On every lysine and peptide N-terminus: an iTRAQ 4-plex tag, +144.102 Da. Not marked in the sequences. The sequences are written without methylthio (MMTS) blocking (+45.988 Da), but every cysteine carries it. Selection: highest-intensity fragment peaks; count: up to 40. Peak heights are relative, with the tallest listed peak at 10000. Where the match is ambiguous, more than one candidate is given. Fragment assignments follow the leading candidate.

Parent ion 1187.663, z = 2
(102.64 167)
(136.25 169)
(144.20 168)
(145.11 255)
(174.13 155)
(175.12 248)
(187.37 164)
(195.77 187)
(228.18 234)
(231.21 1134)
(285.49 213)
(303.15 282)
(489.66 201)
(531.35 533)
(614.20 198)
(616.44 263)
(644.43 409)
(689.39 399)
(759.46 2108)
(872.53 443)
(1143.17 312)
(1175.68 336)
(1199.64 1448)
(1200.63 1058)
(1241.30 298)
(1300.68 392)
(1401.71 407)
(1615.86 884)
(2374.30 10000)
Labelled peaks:
m/z 175.12: y1 +R
m/z 689.39: y7
m/z 1199.64: y13
m/z 1300.68: y14 +T
m/z 1401.71: y15 +T
m/z 1615.86: y17 +LT
m/z 531.35: b2 +NK
m/z 644.43: b3 +L
m/z 759.46: b4 +D
m/z 872.53: b5 +L
m/z 1175.68: b8 +TTT
m/z 616.44: a3
m/z 2374.30: precursor
m/z 145.11: intact tag
Suggested sequence: NKLDLTTTPGGVAEAVTTAAR
Conf.: 0.90
Next best: none found
Formula: C96[13C]6H176N28[15N]2O34
Calculated monoisotopic mass: 2373.3107 Da
Bond coverage: 9 of 20
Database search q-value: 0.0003
Order not shown by the fragments: N1-K2, P9-E14, A15-A20

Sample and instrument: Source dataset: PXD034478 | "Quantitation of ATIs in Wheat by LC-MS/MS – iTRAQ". The study covers Triticum aestivum and Triticum turgidum subsp. durum. Conditions of this sample: material: wholemeal flour (grain); extract: total extractable protein (50% 1-propanol, Tris-HCl, DTT), tryptic peptides; itraq mix: control cultivar (114, 116) and ATI-silenced line (115, 117). The protein sample was treated with trypsin for digestion. Spectra from Q Exactive HF.